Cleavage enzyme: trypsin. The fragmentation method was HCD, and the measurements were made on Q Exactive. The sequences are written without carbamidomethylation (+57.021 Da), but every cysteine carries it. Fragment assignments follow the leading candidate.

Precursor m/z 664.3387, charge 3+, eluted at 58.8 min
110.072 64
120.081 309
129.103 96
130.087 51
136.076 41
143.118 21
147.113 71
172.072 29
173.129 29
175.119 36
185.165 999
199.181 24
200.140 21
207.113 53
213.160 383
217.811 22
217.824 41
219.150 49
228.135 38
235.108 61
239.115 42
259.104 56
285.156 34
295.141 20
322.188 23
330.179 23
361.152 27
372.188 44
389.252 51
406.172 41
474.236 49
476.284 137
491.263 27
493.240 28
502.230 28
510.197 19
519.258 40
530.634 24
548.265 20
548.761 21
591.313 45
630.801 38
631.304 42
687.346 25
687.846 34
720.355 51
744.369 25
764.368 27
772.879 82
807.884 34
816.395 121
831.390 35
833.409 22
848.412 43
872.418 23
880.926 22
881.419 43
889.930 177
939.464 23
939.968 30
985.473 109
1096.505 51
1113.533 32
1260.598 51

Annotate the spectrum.
  110.072 Imm-H
  120.081 Imm-F
  129.103 y1-H2O
  130.087 y1-NH3
  147.113 y1
  172.072 internal-GN
  185.165 a2
  200.140 internal-NL-CO
  207.113 internal-FS-CO
  213.160 b2
  228.135 internal-NL
  235.108 internal-FS
  259.104 internal-SGN
  285.156 internal-GNL
  330.179 internal-SK[+114.0429]
  372.188 internal-SGNL
  389.252 y2
  406.172 internal-FSGN
  476.284 y3
  493.240 y7 2+
  510.197 internal-HQED
  548.265 y8-H2O 2+
  548.761 y8-NH3 2+
  591.313 y4
  630.801 y9 2+
  631.304 y9 2+ M+1
  687.346 y10 2+
  687.846 y10 2+ M+1
  720.355 y5
  744.369 y11 2+
  764.368 y12-NH3 2+
  772.879 y12 2+
  807.884 y13-NH3 2+
  816.395 y13 2+
  831.390 y6-NH3
  848.412 y6
  880.926 y14-H2O 2+
  881.419 y14-NH3 2+
  889.930 y14 2+
  939.464 y15 2+
  939.968 y15 2+ M+1
  985.473 y7
  1096.505 y8-NH3
  1113.533 y8
  1260.598 y9

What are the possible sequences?
IVFSGNLFQHQEDSK[+114.0429]K (very strong)

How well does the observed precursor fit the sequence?
theoretical_mz=664.3376; error=+1.7 ppm.

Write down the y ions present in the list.
y1, y2, y3, y4, y5, y6, y7, y8, y9, y10, y11, y12, y13, y14 and y15.